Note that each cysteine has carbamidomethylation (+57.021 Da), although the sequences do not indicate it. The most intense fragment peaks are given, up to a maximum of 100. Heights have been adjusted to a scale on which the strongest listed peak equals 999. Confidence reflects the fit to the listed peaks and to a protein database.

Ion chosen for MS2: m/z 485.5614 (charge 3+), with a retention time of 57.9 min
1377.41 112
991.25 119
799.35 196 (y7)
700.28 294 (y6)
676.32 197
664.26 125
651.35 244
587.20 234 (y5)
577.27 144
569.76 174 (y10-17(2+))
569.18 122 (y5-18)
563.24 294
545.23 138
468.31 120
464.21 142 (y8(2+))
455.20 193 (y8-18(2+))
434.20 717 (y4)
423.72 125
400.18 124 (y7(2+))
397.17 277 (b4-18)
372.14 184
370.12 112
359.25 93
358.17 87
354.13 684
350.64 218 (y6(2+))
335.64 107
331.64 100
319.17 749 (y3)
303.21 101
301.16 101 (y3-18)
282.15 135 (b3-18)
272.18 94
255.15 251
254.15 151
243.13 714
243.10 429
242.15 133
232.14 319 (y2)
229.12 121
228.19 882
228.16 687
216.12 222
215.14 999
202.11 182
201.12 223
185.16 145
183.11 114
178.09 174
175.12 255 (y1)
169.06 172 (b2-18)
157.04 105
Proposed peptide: EGLDLQVLEDSGR + an aluminium ion in place of three protons (+23.958 Da) (site open)
Certainty: 90%
Protein: Calsyntenin-1 (CLSTN1, O94985)
Measured neutral mass: 1453.662 Da

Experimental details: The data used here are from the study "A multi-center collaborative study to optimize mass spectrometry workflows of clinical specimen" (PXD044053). Source organism: Homo sapiens. For digestion, trypsin was used. The fragments were produced by HCD.